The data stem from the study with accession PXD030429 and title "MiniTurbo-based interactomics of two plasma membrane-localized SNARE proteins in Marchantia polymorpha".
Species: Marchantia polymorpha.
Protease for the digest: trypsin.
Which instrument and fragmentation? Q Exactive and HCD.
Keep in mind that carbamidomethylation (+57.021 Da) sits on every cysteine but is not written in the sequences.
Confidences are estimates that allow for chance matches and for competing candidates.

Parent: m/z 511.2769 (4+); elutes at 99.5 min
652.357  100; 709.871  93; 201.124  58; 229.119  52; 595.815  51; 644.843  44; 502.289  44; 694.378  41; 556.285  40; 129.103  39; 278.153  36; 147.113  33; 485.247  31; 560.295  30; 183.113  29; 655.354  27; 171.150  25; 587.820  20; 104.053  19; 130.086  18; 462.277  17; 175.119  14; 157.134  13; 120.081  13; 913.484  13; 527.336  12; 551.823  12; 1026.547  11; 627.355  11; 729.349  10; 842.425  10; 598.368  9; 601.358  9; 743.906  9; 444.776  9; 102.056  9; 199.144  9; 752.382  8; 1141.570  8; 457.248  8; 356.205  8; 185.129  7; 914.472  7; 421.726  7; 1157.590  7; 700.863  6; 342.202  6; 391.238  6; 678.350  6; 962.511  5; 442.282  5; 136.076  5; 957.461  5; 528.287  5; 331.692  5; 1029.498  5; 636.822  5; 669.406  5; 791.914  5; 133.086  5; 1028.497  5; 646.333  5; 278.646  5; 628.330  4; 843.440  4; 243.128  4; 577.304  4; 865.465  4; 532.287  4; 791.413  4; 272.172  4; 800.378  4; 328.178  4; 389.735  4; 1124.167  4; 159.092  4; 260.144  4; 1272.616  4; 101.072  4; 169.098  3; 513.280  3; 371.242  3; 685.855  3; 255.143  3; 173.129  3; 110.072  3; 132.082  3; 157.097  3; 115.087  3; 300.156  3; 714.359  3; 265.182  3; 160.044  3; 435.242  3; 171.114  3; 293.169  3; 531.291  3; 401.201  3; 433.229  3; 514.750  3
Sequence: RAQEAVVNGRPFSENLVR
Assignment confidence: 90%
Error: -1.6 ppm | Explained intensity: 23% | Bond coverage: 7 of 17 | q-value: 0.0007 | From protein: F-ATPase gamma subunit (Mp_5g19870, A0AAF6BK76) | Location: 94-111 | Organism: Marchantia polymorpha | Order taken from the database: R1-Q3, G9-V17
Ion assignments: 101.072 -> immonium Q, 102.056 -> immonium E, 120.081 -> immonium F, 175.119 -> y1+, 243.128 -> b4++, 278.646 -> b5++, 300.156 -> EAV internal, 328.178 -> b6++, 356.205 -> b3+, 485.247 -> b4+, 528.287 -> a5+, 532.287 -> b10-H2O++, 556.285 -> b5+, 587.820 -> y10++, 627.355 -> a6+, 644.843 -> y11++, 655.354 -> b6+, 694.378 -> y12++, 743.906 -> y13++
Probable second peptide in the scan: SPPIEEVIAAGVVPR, charge 3, m/z 511.96; its peaks: 272.172 -> y2+, 371.242 -> y3+, 598.368 -> y6+, 669.406 -> y7+, 752.382 -> b7+, 865.465 -> b8+